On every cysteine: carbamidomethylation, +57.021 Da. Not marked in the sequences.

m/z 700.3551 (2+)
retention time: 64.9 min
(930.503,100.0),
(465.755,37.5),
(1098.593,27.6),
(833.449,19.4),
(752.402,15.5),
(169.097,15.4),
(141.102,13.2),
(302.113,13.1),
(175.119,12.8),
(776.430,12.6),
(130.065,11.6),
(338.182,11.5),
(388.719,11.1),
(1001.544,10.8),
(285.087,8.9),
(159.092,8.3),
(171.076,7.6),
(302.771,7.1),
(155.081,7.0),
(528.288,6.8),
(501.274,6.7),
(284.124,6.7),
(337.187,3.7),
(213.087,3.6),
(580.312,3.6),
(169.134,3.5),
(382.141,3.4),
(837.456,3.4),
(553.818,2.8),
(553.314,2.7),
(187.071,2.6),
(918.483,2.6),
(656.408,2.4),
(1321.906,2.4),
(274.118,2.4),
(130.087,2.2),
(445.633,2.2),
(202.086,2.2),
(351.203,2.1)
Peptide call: WDPAPGPVLQ(deam)YR
Confidence: 98%
Calculated monoisotopic mass: 1398.6932 Da | Mass error: +1.7 ppm | Bond coverage: 8 of 11 | Species: Homo sapiens | Order taken from the database: W1-D2, P7-V8, L9-Q10
Peak assignments:
(930.503,100.0) y8,
(465.755,37.5) y8++,
(1098.593,27.6) y10,
(833.449,19.4) y7,
(752.402,15.5) ?,
(169.097,15.4) int(PA),
(141.102,13.2) int(PA-CO),
(302.113,13.1) b2,
(175.119,12.8) y1,
(776.430,12.6) y6,
(130.065,11.6) ?,
(338.182,11.5) y2,
(388.719,11.1) y6++,
(1001.544,10.8) y9,
(285.087,8.9) ?,
(159.092,8.3) immonium W,
(171.076,7.6) ?,
(302.771,7.1) ?,
(155.081,7.0) int(PG),
(528.288,6.8) ?,
(501.274,6.7) y9++,
(284.124,6.7) int(DPA),
(337.187,3.7) ?,
(213.087,3.6) int(DP),
(580.312,3.6) y4,
(169.134,3.5) ?,
(382.141,3.4) ?,
(837.456,3.4) ?,
(553.818,2.8) ?,
(553.314,2.7) ?,
(187.071,2.6) ?,
(918.483,2.6) ?,
(656.408,2.4) ?,
(1321.906,2.4) ?,
(274.118,2.4) a2,
(130.087,2.2) ?,
(445.633,2.2) ?,
(202.086,2.2) ?,
(351.203,2.1) int(PGPV)

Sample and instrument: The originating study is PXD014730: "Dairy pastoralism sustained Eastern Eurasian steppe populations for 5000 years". The sample analysed here came from Homo sapiens. Sample details: material: dental calculus; extract: demineralized, SP3 protein extraction. The peptides come from proteins digested with trypsin. Spectra were acquired on Q Exactive.